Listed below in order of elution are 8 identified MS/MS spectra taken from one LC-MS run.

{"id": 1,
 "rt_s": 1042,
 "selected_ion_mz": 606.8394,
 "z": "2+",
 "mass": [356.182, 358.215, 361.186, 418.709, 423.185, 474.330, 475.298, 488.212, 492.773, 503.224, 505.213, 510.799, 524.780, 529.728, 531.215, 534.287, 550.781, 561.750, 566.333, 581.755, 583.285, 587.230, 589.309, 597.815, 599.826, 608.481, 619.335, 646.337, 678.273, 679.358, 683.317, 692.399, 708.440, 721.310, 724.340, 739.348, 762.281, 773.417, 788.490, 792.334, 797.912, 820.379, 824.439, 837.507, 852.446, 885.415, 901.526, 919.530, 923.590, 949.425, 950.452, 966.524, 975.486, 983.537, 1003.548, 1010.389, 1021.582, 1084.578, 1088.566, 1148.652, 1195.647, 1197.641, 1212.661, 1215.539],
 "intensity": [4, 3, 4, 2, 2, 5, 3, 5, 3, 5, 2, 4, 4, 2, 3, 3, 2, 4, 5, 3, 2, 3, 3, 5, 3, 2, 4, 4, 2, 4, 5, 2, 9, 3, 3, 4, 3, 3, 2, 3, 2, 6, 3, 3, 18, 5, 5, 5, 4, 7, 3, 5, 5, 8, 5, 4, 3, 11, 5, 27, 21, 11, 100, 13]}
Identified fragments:
474.33	y4
708.44	y6
983.54	y8
1084.58	y9
739.35	b6
852.45	b7
966.52	y8-NH3
534.29	y9-NH3++
488.21	b4-NH3
901.53	b8-CH4SO
524.78	b9-H2O++
Top candidate: KTM(+15.99)QPHLLTK [98%]
Mods: oxidation on M3; Calculated mass: 1211.6696 Da; Cleavages seen: 5 of 9; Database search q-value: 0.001

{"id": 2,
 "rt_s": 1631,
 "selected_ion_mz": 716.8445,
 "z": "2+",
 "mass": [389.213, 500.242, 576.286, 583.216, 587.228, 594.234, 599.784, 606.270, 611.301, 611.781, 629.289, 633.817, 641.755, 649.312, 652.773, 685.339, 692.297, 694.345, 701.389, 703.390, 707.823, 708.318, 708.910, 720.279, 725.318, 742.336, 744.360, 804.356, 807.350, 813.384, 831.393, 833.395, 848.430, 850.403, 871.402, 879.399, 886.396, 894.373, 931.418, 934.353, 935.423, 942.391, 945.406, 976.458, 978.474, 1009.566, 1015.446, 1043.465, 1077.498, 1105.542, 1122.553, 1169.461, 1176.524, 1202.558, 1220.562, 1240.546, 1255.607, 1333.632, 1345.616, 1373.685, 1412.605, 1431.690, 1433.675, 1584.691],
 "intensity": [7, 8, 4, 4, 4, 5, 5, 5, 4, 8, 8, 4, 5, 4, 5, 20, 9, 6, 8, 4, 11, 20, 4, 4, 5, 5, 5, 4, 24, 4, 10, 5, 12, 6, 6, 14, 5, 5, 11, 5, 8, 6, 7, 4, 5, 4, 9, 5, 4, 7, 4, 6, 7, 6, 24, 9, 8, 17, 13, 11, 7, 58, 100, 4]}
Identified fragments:
389.21	y4
701.39	y7
848.43	y8
1105.54	y10
1220.56	y11
1333.63	y12
931.42	b8
831.39	y8-NH3
1202.56	y11-H2O
Top candidate: VIDQEM(+15.99)QAIGGQK [90%]
Mods: oxidation on M6; Calculated mass: 1431.7028 Da; Cleavages seen: 7 of 12; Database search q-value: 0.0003

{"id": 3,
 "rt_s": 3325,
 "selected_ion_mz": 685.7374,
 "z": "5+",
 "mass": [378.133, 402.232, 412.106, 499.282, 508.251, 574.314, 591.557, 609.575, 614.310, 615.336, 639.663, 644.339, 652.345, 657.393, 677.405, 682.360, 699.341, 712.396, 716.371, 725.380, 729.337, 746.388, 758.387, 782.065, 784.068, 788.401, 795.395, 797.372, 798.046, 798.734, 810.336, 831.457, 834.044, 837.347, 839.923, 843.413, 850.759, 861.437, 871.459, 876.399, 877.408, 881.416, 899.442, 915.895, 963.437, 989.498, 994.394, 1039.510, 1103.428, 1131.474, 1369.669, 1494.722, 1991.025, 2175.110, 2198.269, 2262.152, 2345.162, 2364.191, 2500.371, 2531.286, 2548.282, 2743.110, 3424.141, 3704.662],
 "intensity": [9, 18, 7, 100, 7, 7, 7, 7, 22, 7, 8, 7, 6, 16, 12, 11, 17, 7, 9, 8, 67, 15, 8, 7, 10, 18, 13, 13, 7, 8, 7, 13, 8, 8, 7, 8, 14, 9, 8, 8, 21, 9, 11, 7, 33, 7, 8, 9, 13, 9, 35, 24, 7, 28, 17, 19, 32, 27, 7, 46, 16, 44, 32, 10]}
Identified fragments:
402.23	y4
499.28	y5
614.31	y6
729.34	y7
876.40	y8
963.44	y9
2175.11	y21
644.34	b6
758.39	b7
871.46	b8
2262.15	b21
788.40	b22+++
899.44	b25+++
2345.16	b22-H2O
2531.29	b24-H2O
Top candidate: TGKPM(+15.99)INLYTDKDTGKPKGEATVSFDDPPSAK [90%]
Mods: oxidation on M5; Calculated mass: 3423.6868 Da; Cleavages seen: 12 of 31; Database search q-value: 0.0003

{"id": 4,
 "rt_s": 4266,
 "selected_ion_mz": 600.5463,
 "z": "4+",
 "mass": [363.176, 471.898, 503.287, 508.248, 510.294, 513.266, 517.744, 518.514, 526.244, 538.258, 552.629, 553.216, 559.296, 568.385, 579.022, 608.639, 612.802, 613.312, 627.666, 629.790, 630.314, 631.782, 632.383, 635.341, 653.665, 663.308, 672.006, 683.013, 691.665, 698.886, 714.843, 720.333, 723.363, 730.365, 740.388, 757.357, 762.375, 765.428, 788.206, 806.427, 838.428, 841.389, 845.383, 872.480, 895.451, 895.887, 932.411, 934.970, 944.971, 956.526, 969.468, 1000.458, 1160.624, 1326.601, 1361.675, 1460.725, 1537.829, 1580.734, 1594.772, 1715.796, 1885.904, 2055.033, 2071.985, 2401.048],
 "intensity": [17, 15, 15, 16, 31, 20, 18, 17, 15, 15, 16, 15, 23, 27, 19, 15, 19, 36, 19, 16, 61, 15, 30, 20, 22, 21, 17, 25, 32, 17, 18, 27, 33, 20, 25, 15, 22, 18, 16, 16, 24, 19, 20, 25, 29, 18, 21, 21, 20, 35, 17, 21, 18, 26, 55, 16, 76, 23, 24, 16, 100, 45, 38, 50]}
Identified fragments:
632.38	y5
612.80	y10++
1361.68	y11
1460.73	y12
895.45	y15++
2071.99	y18
513.27	b5
1160.62	y10-CH4SO
934.97	y16-H2O++
Top candidate: VDINAPDVDVHGPDWHLKM(+15.99)PK [90%]
Mods: oxidation on M19; Calculated mass: 2398.1740 Da; Cleavages seen: 7 of 20; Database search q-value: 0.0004

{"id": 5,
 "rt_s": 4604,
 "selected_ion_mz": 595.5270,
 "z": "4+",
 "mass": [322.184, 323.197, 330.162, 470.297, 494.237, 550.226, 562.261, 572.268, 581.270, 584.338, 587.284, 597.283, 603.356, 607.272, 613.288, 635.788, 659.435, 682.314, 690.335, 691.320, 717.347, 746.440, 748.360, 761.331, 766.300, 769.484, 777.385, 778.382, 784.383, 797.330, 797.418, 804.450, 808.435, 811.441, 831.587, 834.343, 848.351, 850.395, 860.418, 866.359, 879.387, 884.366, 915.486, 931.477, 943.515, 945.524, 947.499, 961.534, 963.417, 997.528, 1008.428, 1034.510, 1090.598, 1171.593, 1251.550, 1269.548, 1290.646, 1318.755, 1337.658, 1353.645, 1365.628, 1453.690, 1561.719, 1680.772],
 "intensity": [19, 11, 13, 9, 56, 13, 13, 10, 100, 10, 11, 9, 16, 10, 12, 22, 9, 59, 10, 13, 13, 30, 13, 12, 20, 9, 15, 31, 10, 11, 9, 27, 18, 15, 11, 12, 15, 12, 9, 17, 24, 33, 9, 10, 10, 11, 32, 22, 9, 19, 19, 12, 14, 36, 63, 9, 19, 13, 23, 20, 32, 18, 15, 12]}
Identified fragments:
322.18	y2
494.24	y4
581.27	y5
682.31	y6
797.33	y7
884.37	y8
613.29	y11++
1353.65	y12
1269.55	b10
748.36	b12++
866.36	y8-H2O
550.23	b4-H2O
766.30	b6-H2O
879.39	b7-H2O
1008.43	b8-H2O
1251.55	b10-H2O
1365.63	b11-NH3
1680.77	b14-NH3
963.42	b17-NH3++
330.16	internal-TDL
Top candidate: EM(+15.99)YKTDLEKDIISDTSGDFR [90%]
Mods: oxidation on M2; Calculated mass: 2378.0948 Da; Cleavages seen: 9 of 19; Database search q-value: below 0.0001

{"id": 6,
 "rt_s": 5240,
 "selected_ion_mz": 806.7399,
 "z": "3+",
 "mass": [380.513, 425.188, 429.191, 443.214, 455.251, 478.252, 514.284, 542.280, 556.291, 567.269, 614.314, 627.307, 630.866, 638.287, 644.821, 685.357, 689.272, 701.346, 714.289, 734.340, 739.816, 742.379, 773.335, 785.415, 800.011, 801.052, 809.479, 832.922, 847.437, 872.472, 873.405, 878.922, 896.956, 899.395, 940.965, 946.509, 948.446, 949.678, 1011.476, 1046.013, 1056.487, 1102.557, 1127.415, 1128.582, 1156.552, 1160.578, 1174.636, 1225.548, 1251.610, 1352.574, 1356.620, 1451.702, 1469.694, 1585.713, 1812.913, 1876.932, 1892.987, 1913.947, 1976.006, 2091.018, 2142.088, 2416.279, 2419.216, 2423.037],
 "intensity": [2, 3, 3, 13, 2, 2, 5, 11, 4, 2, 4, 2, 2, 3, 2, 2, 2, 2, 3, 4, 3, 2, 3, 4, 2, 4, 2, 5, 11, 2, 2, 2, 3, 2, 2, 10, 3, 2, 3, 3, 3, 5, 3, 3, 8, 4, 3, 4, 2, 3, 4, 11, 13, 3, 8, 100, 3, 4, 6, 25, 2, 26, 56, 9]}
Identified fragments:
832.92	y14++
1876.93	y16
1976.01	y17
2091.02	y18
1046.01	y18++
1102.56	y19++
443.21	b4
542.28	b5
1251.61	b12
514.28	a5
801.05	prec-NH3+++
Top candidate: VDIDVPDVNVQGPDWHLKM(+15.99)PK [90%]
Mods: oxidation on M19; Calculated mass: 2417.2049 Da; Cleavages seen: 6 of 20; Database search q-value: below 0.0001
Apparently also in the isolation window: WRVENQENVSNLVIEDTELK, charge 3, m/z 805.74; its peaks: y7 847.44, y8 946.51, b8 1056.49, b11 1356.62

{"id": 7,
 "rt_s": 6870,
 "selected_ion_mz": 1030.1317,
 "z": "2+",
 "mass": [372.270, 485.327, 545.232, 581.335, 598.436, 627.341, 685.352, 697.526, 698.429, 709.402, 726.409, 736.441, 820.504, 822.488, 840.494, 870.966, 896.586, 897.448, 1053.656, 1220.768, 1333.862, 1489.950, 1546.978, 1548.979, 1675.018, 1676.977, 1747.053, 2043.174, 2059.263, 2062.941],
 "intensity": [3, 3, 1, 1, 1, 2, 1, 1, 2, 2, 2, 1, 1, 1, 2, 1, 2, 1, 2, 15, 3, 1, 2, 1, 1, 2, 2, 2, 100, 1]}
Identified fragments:
598.44	y5
896.59	y8
1220.77	y11
1333.86	y12
1489.95	y14
1546.98	y15
1675.02	y16
627.34	b7
726.41	b8
709.40	b8-NH3
822.49	b9-NH3
2059.26	prec
Top candidate: VTIAQGGVLPNIQAVLLPKK [90%]
Mods: none; Calculated mass: 2058.2565 Da; Cleavages seen: 8 of 19; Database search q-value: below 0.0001

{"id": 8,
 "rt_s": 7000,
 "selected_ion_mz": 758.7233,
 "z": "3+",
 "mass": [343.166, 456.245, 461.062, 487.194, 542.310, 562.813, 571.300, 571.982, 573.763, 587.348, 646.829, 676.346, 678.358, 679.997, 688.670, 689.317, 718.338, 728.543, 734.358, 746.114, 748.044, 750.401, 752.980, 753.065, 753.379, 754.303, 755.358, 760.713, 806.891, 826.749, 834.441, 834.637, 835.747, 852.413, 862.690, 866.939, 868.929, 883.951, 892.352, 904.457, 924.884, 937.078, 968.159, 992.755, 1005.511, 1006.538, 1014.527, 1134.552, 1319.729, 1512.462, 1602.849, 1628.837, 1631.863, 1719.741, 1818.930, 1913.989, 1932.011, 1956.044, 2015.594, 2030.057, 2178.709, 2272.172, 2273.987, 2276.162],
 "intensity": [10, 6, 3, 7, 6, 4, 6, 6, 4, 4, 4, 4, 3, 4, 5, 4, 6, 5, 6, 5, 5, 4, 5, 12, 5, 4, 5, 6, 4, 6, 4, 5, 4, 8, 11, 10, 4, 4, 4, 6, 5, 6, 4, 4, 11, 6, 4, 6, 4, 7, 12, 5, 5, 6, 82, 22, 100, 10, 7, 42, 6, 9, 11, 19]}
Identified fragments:
676.35	y6
904.46	y8
1005.51	y9
1602.85	y14
1818.93	y16
1932.01	y17
343.17	b3
456.25	b4
571.30	b10++
1913.99	y17-H2O
Top candidate: DQVISELDKLQTEVELAESK [90%]
Mods: none; Calculated mass: 2273.1638 Da; Cleavages seen: 7 of 19; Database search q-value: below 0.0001

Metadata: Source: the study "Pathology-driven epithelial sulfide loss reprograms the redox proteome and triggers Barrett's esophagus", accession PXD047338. Source species: Homo sapiens. The study examines protein persulfidation and total proteome changes in esophageal epithelium across healthy squamous, reflux-exposed (GERD) and metaplastic (Barrett's esophagus) tissue from patients. Experimental models altering hydrogen sulfide levels are also used. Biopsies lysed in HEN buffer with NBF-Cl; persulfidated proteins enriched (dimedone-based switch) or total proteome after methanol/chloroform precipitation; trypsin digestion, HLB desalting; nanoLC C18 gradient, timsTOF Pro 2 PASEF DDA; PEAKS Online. Experimental condition: material: esophageal biopsy. Enzyme used for proteolysis: trypsin. MS/MS acquired on timsTOF Pro 2.